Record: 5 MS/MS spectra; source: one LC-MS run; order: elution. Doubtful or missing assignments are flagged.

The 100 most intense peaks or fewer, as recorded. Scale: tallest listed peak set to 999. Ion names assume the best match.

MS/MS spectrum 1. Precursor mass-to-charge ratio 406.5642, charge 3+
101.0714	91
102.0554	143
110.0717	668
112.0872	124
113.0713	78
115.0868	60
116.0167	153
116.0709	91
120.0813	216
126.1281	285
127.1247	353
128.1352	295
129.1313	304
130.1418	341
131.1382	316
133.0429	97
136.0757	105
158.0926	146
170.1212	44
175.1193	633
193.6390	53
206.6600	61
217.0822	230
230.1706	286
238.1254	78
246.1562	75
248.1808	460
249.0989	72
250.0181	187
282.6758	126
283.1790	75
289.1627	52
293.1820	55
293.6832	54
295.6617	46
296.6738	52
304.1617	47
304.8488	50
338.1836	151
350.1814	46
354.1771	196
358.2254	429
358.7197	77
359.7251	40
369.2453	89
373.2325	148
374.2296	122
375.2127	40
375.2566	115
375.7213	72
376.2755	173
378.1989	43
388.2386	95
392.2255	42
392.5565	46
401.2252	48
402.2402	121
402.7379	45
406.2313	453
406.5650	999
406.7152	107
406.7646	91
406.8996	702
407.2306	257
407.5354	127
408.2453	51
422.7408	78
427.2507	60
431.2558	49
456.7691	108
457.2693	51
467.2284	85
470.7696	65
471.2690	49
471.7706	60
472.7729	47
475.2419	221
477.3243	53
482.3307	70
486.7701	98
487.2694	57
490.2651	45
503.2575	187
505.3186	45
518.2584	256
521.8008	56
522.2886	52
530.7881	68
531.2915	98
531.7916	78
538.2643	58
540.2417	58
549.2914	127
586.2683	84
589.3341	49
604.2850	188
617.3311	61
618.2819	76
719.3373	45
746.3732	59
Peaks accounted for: y1 = 175.1193, y2 = 246.1562, y4 = 503.2575, y5 = 618.2819, y6 = 719.3373, b1++ = 193.6390, b5++ = 422.7408, b6++ = 486.7701, b7++ = 522.2886, y1-NH3 = 158.0926, b2-NH3 = 482.3307, precursor+++ = 406.5650, imm. Q = 101.0714, imm. E = 102.0554, imm. R-NH3 = 112.0872, intact tag = 230.1706, reporter ion = 126.1281, reporter ion = 127.1247, reporter ion = 128.1352, reporter ion = 129.1313, reporter ion = 130.1418, reporter ion = 131.1382, precursor+++ isotope = 406.8996, precursor+++ 2nd isotope = 407.2306, b6++ isotope = 487.2694
Candidate peptides:
- [TMT6plex]-RLTDEQAR - 0.90

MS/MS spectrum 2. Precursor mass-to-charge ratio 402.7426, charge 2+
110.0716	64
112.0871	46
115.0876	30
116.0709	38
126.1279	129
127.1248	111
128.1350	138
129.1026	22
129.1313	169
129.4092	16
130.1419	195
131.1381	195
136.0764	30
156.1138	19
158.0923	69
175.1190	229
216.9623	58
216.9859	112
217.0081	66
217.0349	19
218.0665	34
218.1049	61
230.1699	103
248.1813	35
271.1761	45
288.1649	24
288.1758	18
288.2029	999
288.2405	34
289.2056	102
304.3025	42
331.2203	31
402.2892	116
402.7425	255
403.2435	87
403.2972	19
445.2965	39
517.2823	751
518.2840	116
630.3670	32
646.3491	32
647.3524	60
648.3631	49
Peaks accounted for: no ion series assigned
Candidate peptides: unknown

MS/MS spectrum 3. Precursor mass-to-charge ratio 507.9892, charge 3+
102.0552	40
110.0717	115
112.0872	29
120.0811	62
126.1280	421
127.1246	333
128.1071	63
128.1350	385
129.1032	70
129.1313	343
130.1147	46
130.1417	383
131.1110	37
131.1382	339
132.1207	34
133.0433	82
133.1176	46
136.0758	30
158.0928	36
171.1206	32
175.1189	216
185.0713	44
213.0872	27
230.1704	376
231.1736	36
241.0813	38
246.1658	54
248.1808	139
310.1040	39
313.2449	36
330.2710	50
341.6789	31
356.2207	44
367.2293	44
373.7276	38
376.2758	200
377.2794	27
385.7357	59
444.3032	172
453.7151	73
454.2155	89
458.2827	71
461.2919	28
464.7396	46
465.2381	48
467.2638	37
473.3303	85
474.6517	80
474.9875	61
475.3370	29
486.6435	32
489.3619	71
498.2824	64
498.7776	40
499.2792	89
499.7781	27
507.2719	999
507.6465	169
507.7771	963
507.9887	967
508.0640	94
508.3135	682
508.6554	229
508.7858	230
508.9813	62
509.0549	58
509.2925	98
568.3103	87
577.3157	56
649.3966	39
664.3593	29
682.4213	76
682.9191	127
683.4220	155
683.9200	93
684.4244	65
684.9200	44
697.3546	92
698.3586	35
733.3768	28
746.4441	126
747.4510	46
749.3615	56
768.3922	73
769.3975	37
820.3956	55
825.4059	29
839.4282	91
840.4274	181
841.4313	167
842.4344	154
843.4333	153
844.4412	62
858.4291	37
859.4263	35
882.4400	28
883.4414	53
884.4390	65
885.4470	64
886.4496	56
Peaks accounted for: no ion series assigned
Candidate peptides: unassigned

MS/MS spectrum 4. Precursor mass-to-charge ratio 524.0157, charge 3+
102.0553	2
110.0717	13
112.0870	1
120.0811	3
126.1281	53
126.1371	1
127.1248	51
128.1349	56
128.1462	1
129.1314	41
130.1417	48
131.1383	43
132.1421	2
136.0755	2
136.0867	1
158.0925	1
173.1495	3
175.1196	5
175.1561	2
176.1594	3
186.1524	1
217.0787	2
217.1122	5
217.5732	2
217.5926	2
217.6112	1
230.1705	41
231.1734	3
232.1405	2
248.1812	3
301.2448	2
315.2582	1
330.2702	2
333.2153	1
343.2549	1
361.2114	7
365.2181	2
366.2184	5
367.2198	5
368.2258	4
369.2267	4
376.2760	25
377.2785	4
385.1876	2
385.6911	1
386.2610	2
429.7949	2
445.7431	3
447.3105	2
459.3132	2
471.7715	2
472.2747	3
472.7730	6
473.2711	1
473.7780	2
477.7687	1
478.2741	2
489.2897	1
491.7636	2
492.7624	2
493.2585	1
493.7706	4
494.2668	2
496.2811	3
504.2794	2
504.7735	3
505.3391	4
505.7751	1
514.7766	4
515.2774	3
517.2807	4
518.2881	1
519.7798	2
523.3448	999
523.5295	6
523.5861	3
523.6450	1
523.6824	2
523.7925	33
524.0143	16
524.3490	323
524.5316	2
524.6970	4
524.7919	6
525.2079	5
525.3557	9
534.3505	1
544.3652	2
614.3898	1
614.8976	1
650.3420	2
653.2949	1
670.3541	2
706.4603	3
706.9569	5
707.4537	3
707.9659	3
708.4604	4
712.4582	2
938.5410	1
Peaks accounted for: y1 = 376.2760, y2 = 447.3105, y3 = 544.3652, y5 = 712.4582, y8++ = 614.3898, b1 = 343.2549, b4++ = 429.7949, a1 = 315.2582, precursor+++ = 524.0143, intact tag = 230.1705, reporter ion = 126.1281, reporter ion = 127.1248, reporter ion = 128.1349, reporter ion = 129.1314, reporter ion = 130.1417, reporter ion = 131.1383, reporter ion isotope = 132.1421, intact tag isotope = 231.1734, y1 isotope = 377.2785
Candidate peptides:
- [TMT6plex]-LSAK[TMT6plex]PAPAK[TMT6plex] - 0.45
- none of these - 0.55

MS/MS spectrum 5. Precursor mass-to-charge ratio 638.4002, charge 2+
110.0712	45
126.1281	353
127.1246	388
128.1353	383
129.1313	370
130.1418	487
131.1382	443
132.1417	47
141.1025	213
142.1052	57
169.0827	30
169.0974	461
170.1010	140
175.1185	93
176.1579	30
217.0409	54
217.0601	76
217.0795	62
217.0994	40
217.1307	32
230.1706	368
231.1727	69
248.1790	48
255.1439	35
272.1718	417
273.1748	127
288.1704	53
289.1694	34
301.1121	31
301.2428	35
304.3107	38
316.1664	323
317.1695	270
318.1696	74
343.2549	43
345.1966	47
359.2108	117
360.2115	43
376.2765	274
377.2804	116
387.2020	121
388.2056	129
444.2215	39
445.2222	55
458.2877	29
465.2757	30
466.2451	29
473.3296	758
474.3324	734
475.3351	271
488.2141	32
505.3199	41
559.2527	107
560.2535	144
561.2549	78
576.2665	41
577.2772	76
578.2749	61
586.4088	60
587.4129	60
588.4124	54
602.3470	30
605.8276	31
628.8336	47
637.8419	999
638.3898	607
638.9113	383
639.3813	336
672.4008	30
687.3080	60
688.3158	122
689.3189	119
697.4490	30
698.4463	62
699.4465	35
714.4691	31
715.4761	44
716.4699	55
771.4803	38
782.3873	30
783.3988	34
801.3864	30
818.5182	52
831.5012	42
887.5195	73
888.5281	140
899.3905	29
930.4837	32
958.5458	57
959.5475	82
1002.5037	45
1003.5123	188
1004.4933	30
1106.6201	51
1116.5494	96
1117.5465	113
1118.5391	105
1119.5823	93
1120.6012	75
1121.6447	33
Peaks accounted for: y1 = 376.2765, y2 = 505.3199, y5 = 818.5182, b1 = 343.2549, b2 = 458.2877, b5 = 771.4803, intact tag = 230.1706, reporter ion = 126.1281, reporter ion = 127.1246, reporter ion = 128.1353, reporter ion = 129.1313, reporter ion = 130.1418, reporter ion = 131.1382, reporter ion isotope = 132.1417, intact tag isotope = 231.1727, y1 isotope = 377.2804
Candidate peptides:
- [TMT6plex]-LDTVLEK[TMT6plex] - 0.50
- [TMT6plex]-EVTIVEK[TMT6plex] - 0.10
- none of these - 0.40
More than one peptide fits the precursor and some of the fragments.

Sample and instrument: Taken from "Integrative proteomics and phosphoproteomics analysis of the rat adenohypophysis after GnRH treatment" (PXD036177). The origin of the sample is Rattus norvegicus. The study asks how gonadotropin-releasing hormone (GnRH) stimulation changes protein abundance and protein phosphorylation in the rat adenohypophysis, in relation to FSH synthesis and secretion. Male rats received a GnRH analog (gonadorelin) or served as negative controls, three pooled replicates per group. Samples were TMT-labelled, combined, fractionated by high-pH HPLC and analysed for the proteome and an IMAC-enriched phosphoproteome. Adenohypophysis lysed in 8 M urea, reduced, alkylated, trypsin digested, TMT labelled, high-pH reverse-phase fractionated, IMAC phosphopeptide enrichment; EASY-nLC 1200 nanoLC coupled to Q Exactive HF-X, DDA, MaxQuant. Enzyme: trypsin. The experiment used HCD for fragmentation.